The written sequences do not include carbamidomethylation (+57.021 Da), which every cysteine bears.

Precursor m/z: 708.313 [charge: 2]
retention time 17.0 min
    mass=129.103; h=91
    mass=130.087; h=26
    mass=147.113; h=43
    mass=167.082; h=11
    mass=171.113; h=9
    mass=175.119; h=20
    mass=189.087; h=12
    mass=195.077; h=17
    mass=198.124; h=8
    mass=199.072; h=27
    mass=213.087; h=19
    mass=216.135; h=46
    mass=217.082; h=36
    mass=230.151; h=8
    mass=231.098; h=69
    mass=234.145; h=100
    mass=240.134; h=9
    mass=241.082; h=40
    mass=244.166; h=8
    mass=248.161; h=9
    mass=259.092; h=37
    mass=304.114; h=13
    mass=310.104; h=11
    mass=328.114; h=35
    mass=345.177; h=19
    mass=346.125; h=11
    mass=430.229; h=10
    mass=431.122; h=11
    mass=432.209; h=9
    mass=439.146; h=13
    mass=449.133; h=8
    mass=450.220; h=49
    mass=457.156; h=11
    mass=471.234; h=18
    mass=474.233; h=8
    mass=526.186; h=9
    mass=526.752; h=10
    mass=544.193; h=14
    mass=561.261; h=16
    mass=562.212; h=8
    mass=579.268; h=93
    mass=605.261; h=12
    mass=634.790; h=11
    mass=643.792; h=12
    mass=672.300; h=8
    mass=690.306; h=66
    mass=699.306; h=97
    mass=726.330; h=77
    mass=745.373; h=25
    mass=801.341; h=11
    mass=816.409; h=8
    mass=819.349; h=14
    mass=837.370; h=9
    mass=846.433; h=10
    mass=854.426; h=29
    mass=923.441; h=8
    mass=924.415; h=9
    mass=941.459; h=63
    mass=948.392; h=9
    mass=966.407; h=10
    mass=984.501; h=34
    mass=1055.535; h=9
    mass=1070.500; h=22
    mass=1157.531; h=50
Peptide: EESESKFESESK
Match confidence: 99%
Elemental formula: C58H90N14O27 | Bonds covered: 10 of 11 | From protein: Filensin (BFSP1, Q12934) | Organism: Homo sapiens | Neutral mass: 1414.611 Da | Residues whose order the peaks leave open: S9-E10
Fragment assignments: y1 (147.113), y2 (234.145), y4 (450.220), y5 (579.268), y6 (726.330), y7 (854.426), y8 (941.459), y8²⁺ (471.234), y9 (1070.500), y10 (1157.531), y11²⁺ (643.792), b2 (259.092), b3 (346.125), b7 (837.370), b8 (966.407), y1-H2O (129.103), y1-NH3 (130.087), y2-H2O (216.135), y3-H2O (345.177), y4-H2O (432.209), y8-H2O (923.441), y9-H2O²⁺ (526.752), y11-H2O²⁺ (634.790), b2-H2O (241.082), b3-H2O (328.114), b4-H2O (457.156), b5-H2O (544.193), b7-H2O (819.349), b8-H2O (948.392), a2 (231.098), precursor-H2O²⁺ (699.306), ES-CO internal (189.087), ES-H2O internal (199.072), ES internal (217.082), SES internal (304.114)

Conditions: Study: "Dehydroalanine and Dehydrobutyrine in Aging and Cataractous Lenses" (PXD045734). Species: Homo sapiens. Recorded for this sample: material: lens fiber cells; extract: urea-insoluble fraction. The proteins underwent trypsin digestion. Recorded with HCD fragmentation (instrument: Q Exactive).